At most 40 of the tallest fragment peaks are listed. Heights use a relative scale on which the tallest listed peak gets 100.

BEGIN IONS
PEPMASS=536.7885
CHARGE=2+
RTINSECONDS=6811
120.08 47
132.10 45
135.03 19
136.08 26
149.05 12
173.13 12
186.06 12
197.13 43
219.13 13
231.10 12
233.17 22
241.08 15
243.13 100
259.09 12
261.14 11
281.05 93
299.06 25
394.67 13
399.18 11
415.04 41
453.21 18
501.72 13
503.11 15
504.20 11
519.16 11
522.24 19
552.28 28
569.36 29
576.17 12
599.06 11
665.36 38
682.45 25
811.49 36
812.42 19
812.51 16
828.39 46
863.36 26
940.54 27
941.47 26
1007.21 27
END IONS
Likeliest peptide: SLHDVLFEL (99%)
Modified residues: none
Calculated monoisotopic mass: 1071.5601 Da
Precursor error: +2.2 ppm
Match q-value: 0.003
Protein match: Phospholipid-transporting ATPase IH (ATP11A, P98196)
Measured neutral mass: 1071.562 Da
Peak assignments:
imm F 120.08
y1 132.10
a2 173.13
y2-H2O 243.13
y2 261.14
b4 453.21
b5 552.28
b6 665.36
b7 812.42
b8 941.47

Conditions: organism=Homo sapiens. Sample details: material: primary tumor tissue (large intestine); clinical group: mucinous adenocarcinoma; extract: HLA class I peptides (W6/32 immunoprecipitation). Digestion enzyme: none used. Spectrometer: Orbitrap Ascend.